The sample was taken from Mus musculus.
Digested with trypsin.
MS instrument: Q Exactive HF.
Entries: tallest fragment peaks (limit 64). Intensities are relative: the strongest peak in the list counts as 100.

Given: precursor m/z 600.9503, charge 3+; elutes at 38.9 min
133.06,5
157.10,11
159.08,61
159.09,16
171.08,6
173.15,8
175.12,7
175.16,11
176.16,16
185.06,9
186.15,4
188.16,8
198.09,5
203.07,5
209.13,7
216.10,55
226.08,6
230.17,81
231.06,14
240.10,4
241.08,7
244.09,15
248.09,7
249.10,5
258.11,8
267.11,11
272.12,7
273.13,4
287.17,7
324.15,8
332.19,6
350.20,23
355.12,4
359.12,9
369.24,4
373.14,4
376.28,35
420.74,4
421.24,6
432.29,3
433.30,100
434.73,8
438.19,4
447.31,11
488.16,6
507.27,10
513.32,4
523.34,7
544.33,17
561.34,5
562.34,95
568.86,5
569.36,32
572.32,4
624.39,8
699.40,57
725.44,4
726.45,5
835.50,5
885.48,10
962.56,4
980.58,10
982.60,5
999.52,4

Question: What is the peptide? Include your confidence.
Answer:
  SAGVDDQENWHEGK(tmt) | 99%

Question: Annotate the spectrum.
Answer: 157.10 -> int GV; 159.08 -> b2+; 159.09 -> imm(W); 198.09 -> b3-H2O+; 203.07 -> int DD-CO; 216.10 -> b3+; 230.17 -> tag ion; 231.06 -> int DD; 240.10 -> int QE-H2O; 244.09 -> int DQ; 249.10 -> int HE-H2O; 258.11 -> int QE; 267.11 -> int HE; 272.12 -> int GVD; 324.15 -> int WH; 350.20 -> y4++; 355.12 -> int DQE-H2O; 359.12 -> int DDQ; 373.14 -> int DQE; 376.28 -> y1+; 433.30 -> y2+; 434.73 -> y5-NH3++; 438.19 -> int NWH; 488.16 -> int DDQE; 544.33 -> y3-H2O+; 562.34 -> y3+; 699.40 -> y4+; 885.48 -> y5+; 999.52 -> y6+

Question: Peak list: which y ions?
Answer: y1, y2, y3, y4, y5 and y6.

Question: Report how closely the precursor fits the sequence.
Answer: Using the theoretical m/z of 600.9499, one obtains an error of +0.7 ppm.

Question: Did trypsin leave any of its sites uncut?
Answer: No missed sites.

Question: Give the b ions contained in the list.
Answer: b2 and b3.